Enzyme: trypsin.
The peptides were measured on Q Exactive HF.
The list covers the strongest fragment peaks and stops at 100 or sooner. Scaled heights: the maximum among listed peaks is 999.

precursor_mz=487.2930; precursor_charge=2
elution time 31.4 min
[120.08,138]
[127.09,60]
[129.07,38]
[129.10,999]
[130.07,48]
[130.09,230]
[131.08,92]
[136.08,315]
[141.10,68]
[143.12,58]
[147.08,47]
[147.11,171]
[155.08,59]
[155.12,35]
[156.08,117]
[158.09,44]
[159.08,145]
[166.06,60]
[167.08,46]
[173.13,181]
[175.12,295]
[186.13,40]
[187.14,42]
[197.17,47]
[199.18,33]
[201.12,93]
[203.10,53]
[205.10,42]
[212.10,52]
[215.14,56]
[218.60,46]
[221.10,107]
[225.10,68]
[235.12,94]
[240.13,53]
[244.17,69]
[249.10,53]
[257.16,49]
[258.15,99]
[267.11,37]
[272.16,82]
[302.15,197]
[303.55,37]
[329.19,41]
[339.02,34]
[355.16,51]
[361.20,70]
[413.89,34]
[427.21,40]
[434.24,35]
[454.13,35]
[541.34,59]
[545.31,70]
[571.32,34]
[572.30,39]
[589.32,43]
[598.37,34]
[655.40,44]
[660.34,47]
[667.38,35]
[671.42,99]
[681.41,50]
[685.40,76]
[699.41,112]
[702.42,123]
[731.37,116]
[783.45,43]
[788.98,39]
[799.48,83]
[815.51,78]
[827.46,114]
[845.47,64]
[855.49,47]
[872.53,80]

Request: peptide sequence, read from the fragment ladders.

Taking the precursor at m/z 487.2930 with its charge of 2+, we get a neutral mass of 972.571 Da.

y series, read from the C-terminus, starting from water plus a proton (19.018):
y1 147.11: +128.09 = K
y? 702.42: +555.31 = a gap, not read here
y? 815.51: +113.09 = L/I
y? 872.53: +57.02 = G
The last y ion falls 101.05 short of MH+, which corresponds to T

b series read N-terminus first; origin at a proton (1.007):
b2 159.08: +158.07 = a mass that would fit A + S, or G + T
b3 272.16: +113.08 = L/I
b5 541.34: +269.18 = a mass that would fit L/I + R
b6 598.37: +57.03 = G
b7 699.41: +101.04 = T
b8 827.46: +128.05 = Q
Spacing between the final b ion and MH+ minus water: 128.11 = K

Putting the steps together: TGL<269.18>GTQK. This is not a full sequence. L stands for leucine or isoleucine, which have the same mass.

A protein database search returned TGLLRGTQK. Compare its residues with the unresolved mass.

LR accounts for the 269.18 gap (calc. 269.185).
Whole peptide: calculated 972.572 Da, measured 972.571.

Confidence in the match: very high
Assignments: 129.10: y1-H2O, 130.09: y1-NH3, 131.08: a2, 147.11: y1, 159.08: b2, 244.17: a3, 257.16: y2-H2O, 258.15: y2-NH3, 272.16: b3, 541.34: b5, 571.32: y5-H2O, 598.37: b6, 671.42: a7, 681.41: b7-H2O, 685.40: y6-NH3, 699.41: b7, 702.42: y6, 799.48: a8, 815.51: y7, 827.46: b8, 855.49: y8-NH3, 872.53: y8